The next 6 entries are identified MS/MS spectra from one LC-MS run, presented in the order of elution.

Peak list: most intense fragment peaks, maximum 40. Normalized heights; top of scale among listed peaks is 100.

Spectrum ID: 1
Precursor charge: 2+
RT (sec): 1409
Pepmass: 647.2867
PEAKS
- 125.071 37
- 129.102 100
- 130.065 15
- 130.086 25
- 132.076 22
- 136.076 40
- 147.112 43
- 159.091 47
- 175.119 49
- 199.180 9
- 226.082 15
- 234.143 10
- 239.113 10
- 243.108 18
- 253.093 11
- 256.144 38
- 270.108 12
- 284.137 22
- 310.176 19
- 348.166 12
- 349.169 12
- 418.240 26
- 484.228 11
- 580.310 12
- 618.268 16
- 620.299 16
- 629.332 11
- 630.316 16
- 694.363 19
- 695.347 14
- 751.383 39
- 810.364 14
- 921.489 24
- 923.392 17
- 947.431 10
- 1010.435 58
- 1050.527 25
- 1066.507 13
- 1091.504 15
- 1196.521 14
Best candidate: PWSSTDSDGSVR
Match probability: 0.99
Formula: C53H80N16O22
Precursor mass error: -3.4 ppm
Explained intensity: 29%
Organism: Mus musculus
Neutral mass: 1292.559 Da
Peak annotations:
159.091 immonium W
175.119 y1
256.144 a2
284.137 b2
418.240 y4
620.299 y6
1010.435 y10
1196.521 y11

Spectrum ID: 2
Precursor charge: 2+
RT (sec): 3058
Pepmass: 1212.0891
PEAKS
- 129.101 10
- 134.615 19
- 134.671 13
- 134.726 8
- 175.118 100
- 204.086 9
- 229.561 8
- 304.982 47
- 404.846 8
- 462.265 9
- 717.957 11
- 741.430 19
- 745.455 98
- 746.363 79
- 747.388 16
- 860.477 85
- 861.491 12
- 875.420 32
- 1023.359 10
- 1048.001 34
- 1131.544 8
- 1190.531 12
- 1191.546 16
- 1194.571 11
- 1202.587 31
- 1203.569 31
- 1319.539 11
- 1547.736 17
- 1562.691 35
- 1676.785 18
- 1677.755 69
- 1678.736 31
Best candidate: VIDRFDEGEEEKDDLAVSSIR as its M+1 isotope
Match probability: 0.90
Formula: C102H164N28O40
Explained intensity: 51%
Organism: Mus musculus
Neutral mass: 2422.164 Da (M+1 peak)
Peak annotations:
175.118 y1
462.265 y4
745.455 y7
860.477 y8
875.420 b7
1048.001 y18++
1190.531 b10
1202.587 precursor-H2O++
1547.736 y14
1562.691 b13
1676.785 y15

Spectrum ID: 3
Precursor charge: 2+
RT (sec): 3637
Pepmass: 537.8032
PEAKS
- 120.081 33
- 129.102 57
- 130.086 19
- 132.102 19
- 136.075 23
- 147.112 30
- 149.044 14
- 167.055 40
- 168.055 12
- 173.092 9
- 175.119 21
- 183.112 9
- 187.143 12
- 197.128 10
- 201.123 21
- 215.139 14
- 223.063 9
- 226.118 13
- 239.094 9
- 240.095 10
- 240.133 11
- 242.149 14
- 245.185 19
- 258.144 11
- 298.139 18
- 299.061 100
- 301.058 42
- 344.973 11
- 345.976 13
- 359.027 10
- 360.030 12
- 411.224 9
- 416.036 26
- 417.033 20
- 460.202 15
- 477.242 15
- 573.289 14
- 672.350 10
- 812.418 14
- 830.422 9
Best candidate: SDKEIVGTLL
Match probability: 0.90
Formula: C47H83N11O17
Precursor mass error: -4.6 ppm
Explained intensity: 13%
Organism: Mus musculus
Neutral mass: 1073.592 Da
Specificity: one end was not made by the enzyme
Peak annotations:
132.102 y1
245.185 y2
460.202 b4
573.289 b5
672.350 b6
812.418 b8-H2O
830.422 b8

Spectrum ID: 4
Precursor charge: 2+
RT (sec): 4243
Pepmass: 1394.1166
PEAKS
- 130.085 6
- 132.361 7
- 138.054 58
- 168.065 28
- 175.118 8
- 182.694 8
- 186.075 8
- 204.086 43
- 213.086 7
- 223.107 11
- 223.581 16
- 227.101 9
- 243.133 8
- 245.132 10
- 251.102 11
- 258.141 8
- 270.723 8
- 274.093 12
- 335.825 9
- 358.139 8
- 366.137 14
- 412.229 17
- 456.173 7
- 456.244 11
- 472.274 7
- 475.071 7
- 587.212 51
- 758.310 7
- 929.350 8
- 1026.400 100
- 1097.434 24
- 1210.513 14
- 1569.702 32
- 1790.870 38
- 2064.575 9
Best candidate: MLESGLPEMNDPYVLAPGDDDDHQK as its M+1 isotope
Match probability: 0.90
Formula: C118H180N30O44S2
Explained intensity: 36%
Organism: Mus musculus
Neutral mass: 2786.219 Da (M+1 peak)
Peak annotations:
130.085 y1-NH3
245.132 b2
258.141 y2-NH3
358.139 internal-PEM
412.229 y3
929.350 y8
1026.400 y9
1097.434 y10
1210.513 y11
1569.702 y14

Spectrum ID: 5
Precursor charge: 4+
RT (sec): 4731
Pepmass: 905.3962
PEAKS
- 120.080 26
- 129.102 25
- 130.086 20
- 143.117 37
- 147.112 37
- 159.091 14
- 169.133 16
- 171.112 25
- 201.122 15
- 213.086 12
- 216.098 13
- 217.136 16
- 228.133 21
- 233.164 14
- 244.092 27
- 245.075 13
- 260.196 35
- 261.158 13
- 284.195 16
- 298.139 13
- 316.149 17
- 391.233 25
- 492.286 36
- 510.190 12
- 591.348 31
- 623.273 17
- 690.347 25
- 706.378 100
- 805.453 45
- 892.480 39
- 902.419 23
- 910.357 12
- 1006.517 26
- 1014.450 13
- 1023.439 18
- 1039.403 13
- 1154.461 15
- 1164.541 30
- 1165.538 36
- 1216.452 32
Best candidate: GIINEDDDNDDIMLAADHDLGDDENSVDVTMLK as its M+1 isotope
Match probability: 0.90
Formula: C147H233N39O63S2
Explained intensity: 68%
Organism: Mus musculus
Neutral mass: 3617.556 Da (M+1 peak)
Peak annotations:
129.102 y1-H2O
130.086 y1-NH3
143.117 a2
147.112 y1
171.112 b2
201.122 internal-VT
216.098 internal-NE-CO
228.133 internal-IN
244.092 internal-NE
245.075 internal-ED
260.196 y2
284.195 b3
298.139 internal-DVT-H2O
316.149 internal-DVT
391.233 y3
492.286 y4
591.348 y5
706.378 y6
805.453 y7
892.480 y8
1006.517 y9
1014.450 y19-NH3++
1216.452 b11

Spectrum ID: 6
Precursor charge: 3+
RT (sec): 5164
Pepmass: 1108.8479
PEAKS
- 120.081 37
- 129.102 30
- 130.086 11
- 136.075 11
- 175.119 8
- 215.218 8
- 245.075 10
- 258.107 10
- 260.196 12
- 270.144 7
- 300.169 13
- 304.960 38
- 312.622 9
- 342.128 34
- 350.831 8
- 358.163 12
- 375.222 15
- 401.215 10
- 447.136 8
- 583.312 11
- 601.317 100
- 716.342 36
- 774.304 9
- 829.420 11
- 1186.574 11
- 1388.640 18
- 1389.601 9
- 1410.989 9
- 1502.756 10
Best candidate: LWTLSANDM[+15.9949]EDDSVDLIDSDELLDPEDLK as its M+2 isotope
Match probability: 0.85
Next best: LWTLSAN[+0.9840]DM[+15.9949]EDDSVDLIDSDELLDPEDLK as its M+1 isotope, 0.05
The extra dalton could be deamidation or an isotope peak.
Formula: C141H220N32O58S
Explained intensity: 64%
Organism: Mus musculus
Neutral mass: 3323.522 Da (M+2 peak)
Peak annotations (top candidate):
129.102 y1-H2O
130.086 y1-NH3
245.075 internal-ED
260.196 y2
300.169 b2
342.128 internal-DPE
375.222 y3
401.215 b3
447.136 internal-EDDS
583.312 y5-H2O
601.317 y5
716.342 y6
829.420 y7
1186.574 y10
1388.640 y12

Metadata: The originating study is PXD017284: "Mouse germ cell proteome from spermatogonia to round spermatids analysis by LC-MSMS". The biological material was derived from Mus musculus. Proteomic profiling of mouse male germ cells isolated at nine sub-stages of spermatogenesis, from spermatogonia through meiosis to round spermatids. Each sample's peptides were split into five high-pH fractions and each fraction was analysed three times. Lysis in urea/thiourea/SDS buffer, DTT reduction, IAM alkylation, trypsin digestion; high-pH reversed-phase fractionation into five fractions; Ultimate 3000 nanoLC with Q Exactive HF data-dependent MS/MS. Experimental condition: material: male germ cells; fraction: fraction 1. Peptides were produced with trypsin as the protease. Mass spectrometer Q Exactive HF, fragmentation HCD.